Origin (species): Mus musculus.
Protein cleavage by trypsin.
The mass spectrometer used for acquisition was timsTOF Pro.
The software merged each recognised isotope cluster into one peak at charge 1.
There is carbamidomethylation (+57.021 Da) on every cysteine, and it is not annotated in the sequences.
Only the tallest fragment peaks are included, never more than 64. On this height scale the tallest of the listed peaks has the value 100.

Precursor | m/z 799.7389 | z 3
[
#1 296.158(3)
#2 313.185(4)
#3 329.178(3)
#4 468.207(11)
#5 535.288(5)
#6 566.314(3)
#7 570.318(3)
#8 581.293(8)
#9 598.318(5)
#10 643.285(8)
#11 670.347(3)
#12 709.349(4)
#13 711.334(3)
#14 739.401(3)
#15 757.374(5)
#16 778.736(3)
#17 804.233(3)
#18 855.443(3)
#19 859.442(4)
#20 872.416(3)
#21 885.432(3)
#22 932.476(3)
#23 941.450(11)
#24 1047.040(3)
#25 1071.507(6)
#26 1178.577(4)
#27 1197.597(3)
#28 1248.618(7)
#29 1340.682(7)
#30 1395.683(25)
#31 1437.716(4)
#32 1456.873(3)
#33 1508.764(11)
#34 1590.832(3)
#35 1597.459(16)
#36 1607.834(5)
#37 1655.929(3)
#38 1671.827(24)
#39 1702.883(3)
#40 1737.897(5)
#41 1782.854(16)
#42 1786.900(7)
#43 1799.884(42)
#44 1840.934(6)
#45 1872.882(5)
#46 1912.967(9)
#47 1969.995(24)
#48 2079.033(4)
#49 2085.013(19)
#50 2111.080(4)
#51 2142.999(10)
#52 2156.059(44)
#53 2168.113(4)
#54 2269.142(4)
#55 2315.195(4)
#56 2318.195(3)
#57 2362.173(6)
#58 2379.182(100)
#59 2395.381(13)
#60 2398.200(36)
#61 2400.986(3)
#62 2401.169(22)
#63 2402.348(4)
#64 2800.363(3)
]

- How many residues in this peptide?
  The peptide has 21 residues.

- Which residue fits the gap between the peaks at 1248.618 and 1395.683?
  The spacing of 147.065 matches phenylalanine (F), whose residue mass is 147.068.

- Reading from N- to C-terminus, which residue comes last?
  R, arginine.

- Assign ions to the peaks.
  y5 at 643.285 | y8 at 941.450 | y11 at 1248.618 | y12 at 1395.683 | y13 at 1508.764 | y14 at 1671.827 | y15 at 1799.884 | y17 at 1969.995 | y18 at 2085.013 | y19 at 2156.059 | y20 at 2269.142 | b3 at 313.185 | b6 at 598.318 | y14-CH4SO at 1607.834 | y15-NH3 at 1782.854 | b3-NH3 at 296.158 | b5-NH3 at 468.207 | b6-NH3 at 581.293 | b7-NH3 at 709.349 | b8-NH3 at 872.416 | b12-H2O++ at 670.347 | b16-NH3 at 1737.897

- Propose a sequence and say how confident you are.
  QLADGLQYIFAHVGQLTGM(+15.99)YR
Confidence: confident

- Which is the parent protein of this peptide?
  Pre-mRNA-processing-splicing factor 8 (Prpf8, Q99PV0), residues 573 to 593.

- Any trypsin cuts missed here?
  No site was missed.